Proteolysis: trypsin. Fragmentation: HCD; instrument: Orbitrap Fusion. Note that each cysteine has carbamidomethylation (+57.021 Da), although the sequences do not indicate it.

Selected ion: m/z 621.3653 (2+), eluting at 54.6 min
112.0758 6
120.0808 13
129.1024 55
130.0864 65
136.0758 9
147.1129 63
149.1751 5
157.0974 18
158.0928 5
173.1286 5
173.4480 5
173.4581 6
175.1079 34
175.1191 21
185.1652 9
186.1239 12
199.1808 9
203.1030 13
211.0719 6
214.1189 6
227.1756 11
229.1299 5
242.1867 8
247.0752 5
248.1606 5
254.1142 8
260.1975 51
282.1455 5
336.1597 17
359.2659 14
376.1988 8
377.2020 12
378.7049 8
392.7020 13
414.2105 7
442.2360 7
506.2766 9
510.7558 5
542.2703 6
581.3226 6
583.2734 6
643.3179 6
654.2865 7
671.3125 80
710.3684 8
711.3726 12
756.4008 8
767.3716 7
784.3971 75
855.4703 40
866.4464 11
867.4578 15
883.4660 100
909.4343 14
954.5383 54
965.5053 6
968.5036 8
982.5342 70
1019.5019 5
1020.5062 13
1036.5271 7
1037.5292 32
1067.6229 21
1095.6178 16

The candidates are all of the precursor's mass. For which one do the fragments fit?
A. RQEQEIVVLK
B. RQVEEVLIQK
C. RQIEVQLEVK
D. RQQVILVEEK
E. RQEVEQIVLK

Chosen: A (RQEQEIVVLK).

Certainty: 99%
Peak labels:
ion	m/z
y1	147.11
y2	260.20
y3	359.27
b3	414.21
b4	542.27
b5	671.31
b5++	336.16
b6	784.40
b6++	392.70
b7	883.47
b7++	442.24
b8	982.53
b9	1095.62
y1-H2O	129.10
y1-NH3	130.09
y2-H2O	242.19
b5-NH3	654.29
b6-NH3	767.37
b7-NH3	866.45
b8-NH3	965.51
a5	643.32
a6	756.40
a7	855.47
a8	954.54
a9	1067.62